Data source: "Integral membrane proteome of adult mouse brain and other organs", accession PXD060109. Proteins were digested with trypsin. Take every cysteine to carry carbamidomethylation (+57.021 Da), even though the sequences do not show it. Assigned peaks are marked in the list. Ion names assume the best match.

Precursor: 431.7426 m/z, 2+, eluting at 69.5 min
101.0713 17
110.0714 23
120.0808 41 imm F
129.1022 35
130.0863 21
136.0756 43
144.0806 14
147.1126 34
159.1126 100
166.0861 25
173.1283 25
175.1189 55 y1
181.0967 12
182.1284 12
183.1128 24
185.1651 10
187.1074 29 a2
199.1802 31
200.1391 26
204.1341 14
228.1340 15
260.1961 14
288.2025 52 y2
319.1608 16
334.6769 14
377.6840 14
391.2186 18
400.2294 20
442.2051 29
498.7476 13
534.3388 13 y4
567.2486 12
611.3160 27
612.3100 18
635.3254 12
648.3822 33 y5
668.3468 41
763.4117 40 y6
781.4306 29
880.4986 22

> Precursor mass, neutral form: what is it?
861.471 Da, from (m/z − 1.00728) × 2.

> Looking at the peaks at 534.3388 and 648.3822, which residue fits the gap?
Delta = 114.0434; match: asparagine (N) (residue mass 114.0429).

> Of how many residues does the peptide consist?
7 residues.

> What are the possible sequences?
VDNFVLR, near certain, 99%

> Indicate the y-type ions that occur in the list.
y1, y2, y4, y5 and y6.